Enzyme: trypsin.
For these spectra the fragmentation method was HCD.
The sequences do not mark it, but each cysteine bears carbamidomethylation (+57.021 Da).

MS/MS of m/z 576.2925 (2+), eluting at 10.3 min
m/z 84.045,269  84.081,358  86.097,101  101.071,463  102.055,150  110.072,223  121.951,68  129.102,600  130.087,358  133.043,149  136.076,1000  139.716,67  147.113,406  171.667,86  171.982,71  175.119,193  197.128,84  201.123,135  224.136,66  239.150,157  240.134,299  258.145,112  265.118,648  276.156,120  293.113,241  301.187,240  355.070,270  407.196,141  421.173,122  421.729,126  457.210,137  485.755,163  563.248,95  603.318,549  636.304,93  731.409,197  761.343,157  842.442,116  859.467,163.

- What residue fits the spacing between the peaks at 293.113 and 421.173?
  Subtraction gives 128.060, which matches the residue mass of glutamine (Q) (128.059).

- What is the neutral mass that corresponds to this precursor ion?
  Multiplying (m/z − 1.00728) by 2 gives a neutral mass of 1150.570 Da.

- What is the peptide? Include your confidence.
  YEQKPVMEK (secure, 99%)

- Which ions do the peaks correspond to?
  y1 = 147.11; y2 = 276.16; y3 = 407.20; y5 = 603.32; y6 = 731.41; y7 = 859.47; b2 = 293.11; b3 = 421.17; y1-H2O = 129.10; y1-NH3 = 130.09; y2-H2O = 258.15; y7-NH3 = 842.44; y7-NH3^2 = 421.73; y8-H2O^2 = 485.76; a2 = 265.12; int(PV) = 197.13; int(PVME) = 457.21; immonium E-H2O = 84.05; immonium K-NH3 = 84.08; immonium Q = 101.07; immonium E = 102.06; immonium Y = 136.08